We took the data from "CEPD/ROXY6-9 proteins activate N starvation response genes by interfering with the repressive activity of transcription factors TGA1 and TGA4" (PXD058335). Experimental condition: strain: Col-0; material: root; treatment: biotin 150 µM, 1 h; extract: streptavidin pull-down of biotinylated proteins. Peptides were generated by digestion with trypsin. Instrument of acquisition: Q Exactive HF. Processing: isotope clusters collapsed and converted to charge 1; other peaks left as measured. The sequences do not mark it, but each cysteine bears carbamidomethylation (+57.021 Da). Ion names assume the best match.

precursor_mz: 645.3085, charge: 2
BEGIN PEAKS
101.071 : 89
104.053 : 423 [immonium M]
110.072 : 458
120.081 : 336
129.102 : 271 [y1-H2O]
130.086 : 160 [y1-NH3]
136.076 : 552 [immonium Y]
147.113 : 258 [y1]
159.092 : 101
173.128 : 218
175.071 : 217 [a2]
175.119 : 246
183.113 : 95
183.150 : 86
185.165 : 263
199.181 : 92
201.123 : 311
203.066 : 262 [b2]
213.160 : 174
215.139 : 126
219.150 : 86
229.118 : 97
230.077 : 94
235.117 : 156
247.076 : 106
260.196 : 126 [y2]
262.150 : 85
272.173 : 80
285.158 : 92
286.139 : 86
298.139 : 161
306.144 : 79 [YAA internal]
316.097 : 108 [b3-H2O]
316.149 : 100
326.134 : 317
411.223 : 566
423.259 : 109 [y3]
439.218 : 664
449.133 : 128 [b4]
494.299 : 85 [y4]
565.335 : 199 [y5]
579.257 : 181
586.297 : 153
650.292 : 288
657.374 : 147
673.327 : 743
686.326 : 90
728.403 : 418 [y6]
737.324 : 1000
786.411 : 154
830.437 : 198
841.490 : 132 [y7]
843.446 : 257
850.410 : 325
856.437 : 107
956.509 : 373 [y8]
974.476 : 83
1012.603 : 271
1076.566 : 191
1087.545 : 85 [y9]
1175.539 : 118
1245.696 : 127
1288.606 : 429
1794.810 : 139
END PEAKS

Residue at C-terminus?
Residue: lysine (K).

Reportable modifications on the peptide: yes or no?
Modifications to report: none.

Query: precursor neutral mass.
1288.602 Da, obtained as 2 × (m/z − 1.00728).

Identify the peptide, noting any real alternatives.
1. DSMDLYAAYIK - 0.99

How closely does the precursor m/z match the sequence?
Against the calculated m/z of 645.3077, the error is +1.2 ppm.

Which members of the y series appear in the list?
y1, y2, y3, y4, y5, y6, y7, y8 and y9.